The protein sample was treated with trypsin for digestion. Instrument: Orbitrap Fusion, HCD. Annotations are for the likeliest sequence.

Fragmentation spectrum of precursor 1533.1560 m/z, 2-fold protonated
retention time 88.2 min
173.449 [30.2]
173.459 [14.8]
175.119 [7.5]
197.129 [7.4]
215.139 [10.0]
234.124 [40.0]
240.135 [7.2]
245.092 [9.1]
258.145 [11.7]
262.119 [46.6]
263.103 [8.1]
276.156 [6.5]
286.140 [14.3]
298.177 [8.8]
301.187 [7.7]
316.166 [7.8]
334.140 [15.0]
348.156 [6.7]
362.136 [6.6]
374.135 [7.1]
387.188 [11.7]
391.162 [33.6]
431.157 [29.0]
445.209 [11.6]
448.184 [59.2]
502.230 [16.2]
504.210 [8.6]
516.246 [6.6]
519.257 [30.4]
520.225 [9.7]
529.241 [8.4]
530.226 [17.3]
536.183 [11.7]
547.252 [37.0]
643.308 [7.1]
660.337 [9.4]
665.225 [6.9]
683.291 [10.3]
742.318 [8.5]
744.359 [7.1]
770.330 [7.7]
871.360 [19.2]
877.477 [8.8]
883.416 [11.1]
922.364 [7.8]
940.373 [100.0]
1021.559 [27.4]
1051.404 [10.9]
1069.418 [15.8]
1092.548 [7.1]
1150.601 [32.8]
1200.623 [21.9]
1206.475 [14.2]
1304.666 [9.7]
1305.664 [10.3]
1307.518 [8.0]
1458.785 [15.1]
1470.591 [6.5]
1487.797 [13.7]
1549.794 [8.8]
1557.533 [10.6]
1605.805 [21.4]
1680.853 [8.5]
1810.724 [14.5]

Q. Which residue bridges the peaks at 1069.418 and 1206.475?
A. Spacing 137.057 -> histidine (H), residue mass 137.059.

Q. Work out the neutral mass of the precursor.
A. 3064.297 Da = 2 × (m/z − 1.00728).

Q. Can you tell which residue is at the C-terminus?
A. Lysine, symbol K.

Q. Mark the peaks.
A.
276.16	y2+
520.23	y4+
683.29	y5+
940.37	y7+
1069.42	y8+
1206.48	y9+
1307.52	y10+
1470.59	y11+
1810.72	y14+
262.12	b2+
391.16	b3+
448.18	b4+
547.25	b5+
660.34	b6+
258.15	y2-H2O+
387.19	y3-H2O+
922.36	y7-H2O+
1051.40	y8-H2O+
245.09	b2-NH3+
374.14	b3-NH3+
431.16	b4-NH3+
529.24	b5-H2O+
530.23	b5-NH3+
643.31	b6-NH3+
744.36	b7-NH3+
234.12	a2+
519.26	a5+
197.13	internal IT-H2O
215.14	internal IT
286.14	internal EGV
334.14	internal FEG
504.21	internal PENY
536.18	internal PC(+57.02)YD
665.23	internal PC(+57.02)YDE
742.32	internal PENYTH

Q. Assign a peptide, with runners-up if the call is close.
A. NFEGVITTYTEPENYTHEPC(+57.02)YDEEK
Conf.: 99%

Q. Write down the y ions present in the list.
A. y2, y4, y5, y7, y8, y9, y10, y11 and y14.

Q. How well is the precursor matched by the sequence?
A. A theoretical m/z of 1533.1533 puts the error at +1.8 ppm.

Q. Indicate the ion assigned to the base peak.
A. The peak at m/z 940.373 is y7+: the last 7 residues (PCYDEEK), charge 1+.

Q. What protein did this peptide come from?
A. L-lysine 2,3-aminomutase (kamA, Q8RHX4), residues 359 to 383.